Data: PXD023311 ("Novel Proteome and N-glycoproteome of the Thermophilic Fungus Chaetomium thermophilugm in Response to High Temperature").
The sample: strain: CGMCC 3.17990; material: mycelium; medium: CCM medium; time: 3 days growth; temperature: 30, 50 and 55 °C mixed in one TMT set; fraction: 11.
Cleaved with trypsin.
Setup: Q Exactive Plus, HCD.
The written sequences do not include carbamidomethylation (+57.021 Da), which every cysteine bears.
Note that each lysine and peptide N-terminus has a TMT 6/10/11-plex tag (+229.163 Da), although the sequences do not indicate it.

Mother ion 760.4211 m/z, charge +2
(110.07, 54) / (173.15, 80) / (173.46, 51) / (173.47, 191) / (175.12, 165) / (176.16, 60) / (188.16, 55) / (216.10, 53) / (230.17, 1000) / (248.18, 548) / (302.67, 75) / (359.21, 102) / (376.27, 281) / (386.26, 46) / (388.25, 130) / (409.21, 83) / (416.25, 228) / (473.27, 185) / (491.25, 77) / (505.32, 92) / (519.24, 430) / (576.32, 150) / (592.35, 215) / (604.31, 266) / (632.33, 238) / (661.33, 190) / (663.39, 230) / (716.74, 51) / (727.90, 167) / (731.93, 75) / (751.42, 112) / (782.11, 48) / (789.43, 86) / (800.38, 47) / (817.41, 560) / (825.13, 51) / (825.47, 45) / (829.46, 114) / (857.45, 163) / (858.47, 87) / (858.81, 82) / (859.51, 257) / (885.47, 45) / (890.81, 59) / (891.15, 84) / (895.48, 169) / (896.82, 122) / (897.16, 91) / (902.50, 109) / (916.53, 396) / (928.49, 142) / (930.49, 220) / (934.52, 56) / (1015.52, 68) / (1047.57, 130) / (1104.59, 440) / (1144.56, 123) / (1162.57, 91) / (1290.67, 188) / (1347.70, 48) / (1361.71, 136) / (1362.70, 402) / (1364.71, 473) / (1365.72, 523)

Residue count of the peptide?
10 residues.

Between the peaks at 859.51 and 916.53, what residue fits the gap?
Gap of 57.02 observed, consistent with residue mass 57.02 for glycine (G).

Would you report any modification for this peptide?
No, none.

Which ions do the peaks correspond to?
230.17 tag ion, 1104.59 y9, 916.53 y7, 376.27 y1, 604.31 b3, 859.51 y6, 663.39 y4, 416.25 b1, 592.35 y3, 661.33 b4, 473.27 b2, 857.45 b6, 576.32 a3, 928.49 b7, 1047.57 y8, 388.25 a1, 1144.56 b9, 829.46 a6, 751.42 p-H2O²⁺, 505.32 y2, 1015.52 b8

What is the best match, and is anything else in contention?
WGMGPVASEK
Confidence: near certain, 99%

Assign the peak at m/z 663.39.
The peak at m/z 663.39 is assigned to y4, which represents the last 4 residues (ASEK), charge 1+.

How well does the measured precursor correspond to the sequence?
The m/z calculates to 760.4208, so the error is +0.4 ppm.

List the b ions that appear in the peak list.
b1, b2, b3, b4, b6, b7, b8 and b9.

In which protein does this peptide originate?
H/ACA ribonucleoprotein complex subunit CBF5 (CBF5, G0SGK0, Chaetomium thermophilum), residues 363 to 372.